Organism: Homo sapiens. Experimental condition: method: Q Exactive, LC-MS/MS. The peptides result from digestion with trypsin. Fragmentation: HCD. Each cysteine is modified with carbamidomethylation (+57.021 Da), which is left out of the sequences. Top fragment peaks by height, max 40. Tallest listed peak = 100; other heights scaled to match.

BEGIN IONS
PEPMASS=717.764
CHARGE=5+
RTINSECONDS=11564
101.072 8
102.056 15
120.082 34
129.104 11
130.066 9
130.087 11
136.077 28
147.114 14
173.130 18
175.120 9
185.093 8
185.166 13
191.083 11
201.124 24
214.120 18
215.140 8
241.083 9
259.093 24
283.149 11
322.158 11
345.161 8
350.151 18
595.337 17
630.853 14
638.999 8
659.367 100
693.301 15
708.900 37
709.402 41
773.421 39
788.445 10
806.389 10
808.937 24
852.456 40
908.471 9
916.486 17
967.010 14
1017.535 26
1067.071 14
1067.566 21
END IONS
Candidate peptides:
#1 YWSQQIEESTTVVTTQSAEVGAAETTLTELRR - 90%
Chemical formula: C153H246N42O57; Calculated monoisotopic mass: 3583.7642 Da; From protein: Keratin, type I cytoskeletal 18 (KRT18, P05783); Position in protein: 270-301; Taxon: Homo sapiens; Precursor neutral mass: 3583.784 Da; Residues whose order the peaks leave open: Y1-W2, S3-Q5, E7-V12, A23-R31
Explained peaks: 659.367 y12^2, 709.402 y13^2 13C, 852.456 y16^2, 773.421 y14^2, 708.900 y13^2, 136.077 Imm-Y, 1017.535 y19^2, 808.937 y15^2, 259.093 internal EE, 201.124 internal TV, 1067.566 y20^2 13C, 173.130 internal TV-CO, 350.151 b2, 916.486 y17^2, 595.337 y10^2, 693.301 b5, 102.056 Imm-E, 1067.071 y20^2, 630.853 y11^2, 967.010 y18^2, 322.158 a2, 806.389 b6, 175.120 y1, 241.083 internal EE-H2O, 101.072 Imm-Q, 215.140 internal TL